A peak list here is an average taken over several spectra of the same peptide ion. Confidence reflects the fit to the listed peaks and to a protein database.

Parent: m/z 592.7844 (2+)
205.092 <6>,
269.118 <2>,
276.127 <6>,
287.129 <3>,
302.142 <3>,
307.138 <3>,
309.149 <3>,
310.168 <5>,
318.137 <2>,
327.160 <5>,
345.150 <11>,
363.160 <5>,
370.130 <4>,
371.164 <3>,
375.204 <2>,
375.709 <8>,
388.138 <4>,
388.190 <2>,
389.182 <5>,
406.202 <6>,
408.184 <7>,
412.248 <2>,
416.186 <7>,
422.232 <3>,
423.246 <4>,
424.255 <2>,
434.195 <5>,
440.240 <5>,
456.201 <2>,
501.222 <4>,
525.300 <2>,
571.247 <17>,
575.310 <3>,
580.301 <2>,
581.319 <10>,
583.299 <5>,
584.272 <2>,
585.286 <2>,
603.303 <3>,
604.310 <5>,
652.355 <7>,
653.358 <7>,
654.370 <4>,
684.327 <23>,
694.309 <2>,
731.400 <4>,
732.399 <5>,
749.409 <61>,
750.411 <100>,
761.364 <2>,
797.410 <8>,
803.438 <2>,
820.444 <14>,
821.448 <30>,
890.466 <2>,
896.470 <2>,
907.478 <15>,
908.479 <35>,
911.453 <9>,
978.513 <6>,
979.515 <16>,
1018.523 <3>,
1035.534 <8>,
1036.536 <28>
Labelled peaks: y2 at 307.138; y3 at 408.184; y4 at 571.247; y5 at 684.327; y6 at 797.410; y7 at 911.453; b4 at 388.138; b5 at 501.222; b4-18 at 370.130
Putative IDs: {"DGTNILYTC[Carbamidomethyl]K": "highly likely, 90%"}
Modifications: carbamidomethylation on C9 | Elemental formula: C50H81N13O18S | Cleavages seen: 6 of 9 | Residues the ladder does not order: D1-T3, C9-K10

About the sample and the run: Derived from Zea mays. Fragmentation was carried out by CID.